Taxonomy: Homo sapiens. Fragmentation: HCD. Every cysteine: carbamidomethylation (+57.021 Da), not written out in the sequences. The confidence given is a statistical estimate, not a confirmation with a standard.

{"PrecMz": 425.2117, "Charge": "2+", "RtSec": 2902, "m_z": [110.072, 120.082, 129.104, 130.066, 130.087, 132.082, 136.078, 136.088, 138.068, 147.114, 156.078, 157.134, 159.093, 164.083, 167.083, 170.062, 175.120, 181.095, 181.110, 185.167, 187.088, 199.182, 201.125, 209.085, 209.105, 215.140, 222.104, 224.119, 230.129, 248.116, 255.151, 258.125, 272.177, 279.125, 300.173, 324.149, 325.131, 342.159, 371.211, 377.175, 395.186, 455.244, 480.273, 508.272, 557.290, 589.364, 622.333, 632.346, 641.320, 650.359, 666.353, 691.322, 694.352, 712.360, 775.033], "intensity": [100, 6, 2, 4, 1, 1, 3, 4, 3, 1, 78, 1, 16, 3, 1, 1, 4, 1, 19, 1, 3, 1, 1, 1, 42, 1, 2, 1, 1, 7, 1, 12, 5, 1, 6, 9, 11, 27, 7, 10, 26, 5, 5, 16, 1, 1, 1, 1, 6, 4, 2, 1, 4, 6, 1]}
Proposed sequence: HAWIWH, 0.98
Mods: none
Calculated mass: 848.4082 Da
Protein's organism: Homo sapiens
Order not fixed by the main ion series: none
Peak annotations: y1 156.078 | y2 342.159 | y3 455.244 | y4 641.320 | y5 712.360 | b2 209.105 | b3 395.186 | b4 508.272 | b5 694.352 | y1-H2O 138.068 | y2-H2O 324.149 | b3-H2O 377.175 | a2 181.110 | a4 480.273 | a5 666.353 | AW-CO internal 230.129 | AW internal 258.125 | WI-CO internal 272.177 | WI internal 300.173 | AWI internal 371.211 | AWIW internal 557.290 | imm(H) 110.072 | imm(W) 159.093